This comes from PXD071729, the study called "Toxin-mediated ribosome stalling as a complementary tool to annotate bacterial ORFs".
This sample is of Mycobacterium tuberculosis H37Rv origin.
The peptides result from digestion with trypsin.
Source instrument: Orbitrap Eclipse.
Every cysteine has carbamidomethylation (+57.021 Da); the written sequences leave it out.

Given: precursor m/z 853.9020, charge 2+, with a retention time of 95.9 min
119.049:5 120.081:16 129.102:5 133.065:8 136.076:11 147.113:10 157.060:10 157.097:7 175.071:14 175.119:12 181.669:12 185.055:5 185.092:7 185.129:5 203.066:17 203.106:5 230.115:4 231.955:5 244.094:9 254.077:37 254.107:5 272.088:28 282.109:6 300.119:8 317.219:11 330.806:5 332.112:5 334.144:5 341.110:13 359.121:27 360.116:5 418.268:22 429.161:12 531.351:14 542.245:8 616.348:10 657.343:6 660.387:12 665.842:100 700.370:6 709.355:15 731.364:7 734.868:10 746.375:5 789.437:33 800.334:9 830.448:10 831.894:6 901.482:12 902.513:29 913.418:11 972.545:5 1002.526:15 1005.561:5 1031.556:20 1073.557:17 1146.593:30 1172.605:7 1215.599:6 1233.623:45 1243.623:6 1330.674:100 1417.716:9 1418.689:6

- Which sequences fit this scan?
  DSSSPSDELEEITGIK
Confidence in the match: 0.99

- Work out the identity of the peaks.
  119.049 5 unknown
120.081 16 unknown
129.102 5 y1-H2O
133.065 8 unknown
136.076 11 unknown
147.113 10 y1
157.060 10 unknown
157.097 7 internal-SP-CO
175.071 14 a2
175.119 12 unknown
181.669 12 unknown
185.055 5 b2-H2O
185.092 7 internal-SP
185.129 5 unknown
203.066 17 b2
203.106 5 unknown
230.115 4 unknown
231.955 5 unknown
244.094 9 unknown
254.077 37 unknown
254.107 5 unknown
272.088 28 b3-H2O
282.109 6 internal-PSD-H2O
300.119 8 internal-PSD
317.219 11 y3
330.806 5 unknown
332.112 5 internal-SDE
334.144 5 unknown
341.110 13 unknown
359.121 27 b4-H2O
360.116 5 unknown
418.268 22 y4
429.161 12 internal-PSDE
531.351 14 y5
542.245 8 internal-PSDEL
616.348 10 unknown
657.343 6 unknown
660.387 12 y6
665.842 100 y12 2+
700.370 6 unknown
709.355 15 y13 2+
731.364 7 unknown
734.868 10 unknown
746.375 5 unknown
789.437 33 y7
800.334 9 unknown
830.448 10 unknown
831.894 6 unknown
901.482 12 unknown
902.513 29 y8
913.418 11 unknown
972.545 5 unknown
1002.526 15 unknown
1005.561 5 unknown
1031.556 20 y9
1073.557 17 unknown
1146.593 30 y10
1172.605 7 unknown
1215.599 6 unknown
1233.623 45 y11
1243.623 6 unknown
1330.674 100 y12
1417.716 9 y13
1418.689 6 unknown